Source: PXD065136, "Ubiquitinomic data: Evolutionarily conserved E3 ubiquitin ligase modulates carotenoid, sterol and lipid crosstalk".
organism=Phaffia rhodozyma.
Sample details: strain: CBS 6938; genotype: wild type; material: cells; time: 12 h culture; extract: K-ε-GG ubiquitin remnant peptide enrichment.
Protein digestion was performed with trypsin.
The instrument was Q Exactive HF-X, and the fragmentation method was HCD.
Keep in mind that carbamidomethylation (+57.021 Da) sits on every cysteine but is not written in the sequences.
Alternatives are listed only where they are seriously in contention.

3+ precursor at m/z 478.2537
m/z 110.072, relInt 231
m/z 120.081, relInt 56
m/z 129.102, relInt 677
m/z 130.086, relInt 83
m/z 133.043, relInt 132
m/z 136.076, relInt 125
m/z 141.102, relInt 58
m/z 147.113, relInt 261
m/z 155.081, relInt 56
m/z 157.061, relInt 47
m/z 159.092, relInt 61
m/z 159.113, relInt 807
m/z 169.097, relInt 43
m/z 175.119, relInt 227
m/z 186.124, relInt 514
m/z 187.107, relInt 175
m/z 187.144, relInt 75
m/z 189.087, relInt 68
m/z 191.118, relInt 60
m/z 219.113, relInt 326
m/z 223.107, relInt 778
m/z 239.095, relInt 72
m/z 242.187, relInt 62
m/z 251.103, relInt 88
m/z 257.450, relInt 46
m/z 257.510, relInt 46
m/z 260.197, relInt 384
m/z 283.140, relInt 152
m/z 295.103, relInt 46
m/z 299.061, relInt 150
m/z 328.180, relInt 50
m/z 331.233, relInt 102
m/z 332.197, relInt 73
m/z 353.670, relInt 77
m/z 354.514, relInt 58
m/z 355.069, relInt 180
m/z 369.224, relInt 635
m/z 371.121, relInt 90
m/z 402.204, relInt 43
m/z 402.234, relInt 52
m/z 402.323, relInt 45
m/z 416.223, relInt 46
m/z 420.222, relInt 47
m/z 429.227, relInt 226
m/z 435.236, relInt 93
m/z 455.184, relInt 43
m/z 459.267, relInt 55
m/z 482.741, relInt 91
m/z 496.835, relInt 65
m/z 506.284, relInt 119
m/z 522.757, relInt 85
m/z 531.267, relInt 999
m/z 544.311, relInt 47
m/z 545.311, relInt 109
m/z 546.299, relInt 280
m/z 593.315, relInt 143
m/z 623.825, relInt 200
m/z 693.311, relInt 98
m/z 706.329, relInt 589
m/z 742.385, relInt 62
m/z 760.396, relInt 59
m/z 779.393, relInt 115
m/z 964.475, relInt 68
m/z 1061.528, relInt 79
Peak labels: 110.072 (imm H), 159.092 (imm W), 159.113 (a2), 169.097 (b2-18), 175.119 (y1), 187.107 (b2), 283.140 (PGQ internal), 369.224 (y3), 482.741 (y8^2), 506.284 (y4), 522.757 (y9-17^2), 531.267 (y9^2), 593.315 (y5), 623.825 (y11^2), 693.311 (PGQWSH internal), 779.393 (y6), 964.475 (y8), 1061.528 (y9)
Match: SVGKPGQWSHPPR
Estimated probability: 0.99
Mods: none
Formula: C64H97N21O17
Calculated mass: 1431.7371 Da
Mass error: +1.5 ppm
Intensity explained: 39%
Bond coverage: 8 of 12
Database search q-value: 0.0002
Taxon: Phaffia rhodozyma
Residues whose order the peaks leave open: S1-V2, G3-K4, G6-Q7